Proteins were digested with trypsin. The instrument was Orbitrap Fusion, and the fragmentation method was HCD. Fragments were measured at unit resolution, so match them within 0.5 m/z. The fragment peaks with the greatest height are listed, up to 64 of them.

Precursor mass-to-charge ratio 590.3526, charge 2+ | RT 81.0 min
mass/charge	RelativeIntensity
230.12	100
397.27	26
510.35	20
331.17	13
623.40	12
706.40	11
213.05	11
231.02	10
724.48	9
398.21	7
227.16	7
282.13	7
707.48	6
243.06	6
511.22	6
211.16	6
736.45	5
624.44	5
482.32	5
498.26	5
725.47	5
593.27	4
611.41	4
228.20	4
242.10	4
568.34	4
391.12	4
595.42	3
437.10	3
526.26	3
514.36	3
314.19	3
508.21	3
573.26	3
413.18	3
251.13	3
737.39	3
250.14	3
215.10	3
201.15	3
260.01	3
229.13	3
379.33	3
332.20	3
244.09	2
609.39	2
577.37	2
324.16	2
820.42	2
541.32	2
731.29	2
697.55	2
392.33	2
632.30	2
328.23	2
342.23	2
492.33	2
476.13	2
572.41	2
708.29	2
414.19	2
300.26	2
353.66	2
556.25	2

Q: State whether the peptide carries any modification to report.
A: None.

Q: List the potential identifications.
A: LLPIADIITPN, probability 0.99

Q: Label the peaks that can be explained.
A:
y2: 230.12
y3: 331.17
b6: 623.40
y2-NH3: 213.05
b2: 227.16
b7: 736.45
b6 13C: 624.44
b7 13C: 737.39
b3: 324.16

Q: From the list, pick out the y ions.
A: y2 and y3.

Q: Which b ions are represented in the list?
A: b2, b3, b6 and b7.